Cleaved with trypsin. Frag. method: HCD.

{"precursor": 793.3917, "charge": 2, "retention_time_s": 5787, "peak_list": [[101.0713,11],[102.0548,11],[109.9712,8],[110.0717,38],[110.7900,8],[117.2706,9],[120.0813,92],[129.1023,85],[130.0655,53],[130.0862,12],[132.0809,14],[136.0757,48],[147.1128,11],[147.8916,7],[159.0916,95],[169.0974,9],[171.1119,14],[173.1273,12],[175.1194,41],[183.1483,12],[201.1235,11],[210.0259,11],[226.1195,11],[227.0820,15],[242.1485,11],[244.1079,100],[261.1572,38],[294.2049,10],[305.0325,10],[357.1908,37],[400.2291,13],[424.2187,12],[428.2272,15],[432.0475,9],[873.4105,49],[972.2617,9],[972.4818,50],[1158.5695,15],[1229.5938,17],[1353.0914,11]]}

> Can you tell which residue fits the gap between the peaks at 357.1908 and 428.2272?
Delta = 71.0364; match: alanine (A) (residue mass 71.0371).

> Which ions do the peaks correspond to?
147.11: y(1) | 261.16: y(2) | 424.22: y(3) | 873.41: y(7) | 972.48: y(8) | 1158.57: y(9) | 1229.59: y(10) | 244.11: b(2) | 357.19: b(3) | 428.23: b(4) | 129.10: y(1)-H2O | 130.09: y(1)-NH3 | 171.11: internal GL | 242.15: internal GLA | 101.07: imm. Q | 120.08: imm. F | 136.08: imm. Y | 159.09: imm. W

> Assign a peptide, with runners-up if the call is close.
WGLAWVSSQFYNK 0.99

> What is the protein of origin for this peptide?
Beclin-1 (BECN1, Q14457), residues 438 to 450.

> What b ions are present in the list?
b2, b3 and b4.